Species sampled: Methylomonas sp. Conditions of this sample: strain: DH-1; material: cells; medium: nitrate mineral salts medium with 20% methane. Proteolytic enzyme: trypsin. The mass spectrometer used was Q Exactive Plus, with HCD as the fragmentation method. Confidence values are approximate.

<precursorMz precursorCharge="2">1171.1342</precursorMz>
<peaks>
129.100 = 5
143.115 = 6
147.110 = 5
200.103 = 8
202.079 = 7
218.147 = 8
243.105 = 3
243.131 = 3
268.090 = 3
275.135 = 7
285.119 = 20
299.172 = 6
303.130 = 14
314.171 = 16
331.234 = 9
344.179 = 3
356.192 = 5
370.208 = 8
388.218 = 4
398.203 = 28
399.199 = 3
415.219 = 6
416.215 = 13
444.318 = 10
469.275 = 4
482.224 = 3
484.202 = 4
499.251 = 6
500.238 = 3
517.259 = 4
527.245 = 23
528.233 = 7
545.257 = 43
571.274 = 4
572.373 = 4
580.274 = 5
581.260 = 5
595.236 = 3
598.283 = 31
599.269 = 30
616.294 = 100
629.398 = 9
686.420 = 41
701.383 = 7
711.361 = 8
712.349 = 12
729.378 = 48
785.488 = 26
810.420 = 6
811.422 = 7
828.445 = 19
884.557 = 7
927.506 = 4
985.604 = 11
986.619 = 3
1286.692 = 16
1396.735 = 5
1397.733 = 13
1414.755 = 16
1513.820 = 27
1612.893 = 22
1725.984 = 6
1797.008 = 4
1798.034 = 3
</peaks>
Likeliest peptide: (cam)-SGTLEAIVVQDGETVVGGQLLAK
Estimated confidence: possible, 50%
Other candidates: none of these (possible, 50%)
Matched peaks: 331.234 is y3, 444.318 is y4, 572.373 is y5, 629.398 is y6, 686.420 is y7, 785.488 is y8, 884.557 is y9, 985.604 is y10, 1286.692 is y13, 1414.755 is y14, 1513.820 is y15, 1612.893 is y16, 1725.984 is y17, 1797.008 is y18, 303.130 is b3, 416.215 is b4, 545.257 is b5, 616.294 is b6, 729.378 is b7, 828.445 is b8, 927.506 is b9, 1396.735 is y14-H2O, 1397.733 is y14-NH3, 285.119 is b3-H2O, 398.203 is b4-H2O, 527.245 is b5-H2O, 598.283 is b6-H2O, 711.361 is b7-H2O, 275.135 is a3, 388.218 is a4, 517.259 is a5, 701.383 is a7, 299.172 is int. GQL, 314.171 is int. LEA, 344.179 is int. TLE, 356.192 is int. GGQL, 415.219 is int. TLEA